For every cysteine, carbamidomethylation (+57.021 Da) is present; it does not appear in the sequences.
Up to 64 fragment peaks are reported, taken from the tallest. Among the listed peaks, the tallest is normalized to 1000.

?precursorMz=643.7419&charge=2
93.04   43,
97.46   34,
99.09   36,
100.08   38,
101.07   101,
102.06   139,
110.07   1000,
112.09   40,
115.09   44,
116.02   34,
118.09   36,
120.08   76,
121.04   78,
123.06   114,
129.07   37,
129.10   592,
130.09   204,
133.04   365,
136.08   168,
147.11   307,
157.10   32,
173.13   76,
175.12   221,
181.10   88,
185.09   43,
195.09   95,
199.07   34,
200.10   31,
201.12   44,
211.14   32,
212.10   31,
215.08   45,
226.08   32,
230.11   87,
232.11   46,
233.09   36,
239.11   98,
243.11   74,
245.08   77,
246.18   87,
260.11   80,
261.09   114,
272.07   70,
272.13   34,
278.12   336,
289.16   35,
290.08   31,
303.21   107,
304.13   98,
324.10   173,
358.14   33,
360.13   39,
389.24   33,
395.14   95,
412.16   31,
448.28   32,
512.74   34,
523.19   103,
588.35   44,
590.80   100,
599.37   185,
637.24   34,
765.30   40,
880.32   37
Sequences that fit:
1. YCAQNQDECV (confidence 99%)
PTMs: only the fixed ones; Monoisotopic mass: 1285.4703 Da; Explained intensity: 26%; Bonds covered: 8 of 9; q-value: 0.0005; Observed mass: 1285.469 Da; Order not fixed by the main ion series: Y1-C2
Marked peaks:
93.04   43 ?,
97.46   34 ?,
99.09   36 ?,
100.08   38 y1-H2O,
101.07   101 Q immonium,
102.06   139 E immonium,
110.07   1000 ?,
112.09   40 ?,
115.09   44 ?,
116.02   34 ?,
118.09   36 y1,
120.08   76 ?,
121.04   78 ?,
123.06   114 ?,
129.07   37 ?,
129.10   592 ?,
130.09   204 ?,
133.04   365 C(cam) immonium,
136.08   168 Y immonium,
147.11   307 ?,
157.10   32 ?,
173.13   76 ?,
175.12   221 ?,
181.10   88 ?,
185.09   43 ?,
195.09   95 ?,
199.07   34 ?,
200.10   31 ?,
201.12   44 ?,
211.14   32 ?,
212.10   31 ?,
215.08   45 ?,
226.08   32 ?,
230.11   87 ?,
232.11   46 ?,
233.09   36 ?,
239.11   98 ?,
243.11   74 ?,
245.08   77 ?,
246.18   87 ?,
260.11   80 y2-H2O,
261.09   114 ?,
272.07   70 ?,
272.13   34 ?,
278.12   336 y2,
289.16   35 ?,
290.08   31 ?,
303.21   107 ?,
304.13   98 ?,
324.10   173 b2,
358.14   33 ?,
360.13   39 ?,
389.24   33 ?,
395.14   95 b3,
412.16   31 ?,
448.28   32 ?,
512.74   34 ?,
523.19   103 b4,
588.35   44 ?,
590.80   100 ?,
599.37   185 ?,
637.24   34 b5,
765.30   40 b6,
880.32   37 b7

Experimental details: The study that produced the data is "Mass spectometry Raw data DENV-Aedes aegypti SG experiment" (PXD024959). The study's record names Aedes aegypti and Dengue virus. The study looks for Aedes aegypti salivary gland proteins that bind dengue virus particles. Sucrose-purified DENV2 virions were incubated with or without salivary gland extract, re-purified on a sucrose gradient and analysed by LC-MS/MS in three biological replicates. Candidate binders were then tested by RNAi in cells and mosquitoes. Protease used: trypsin.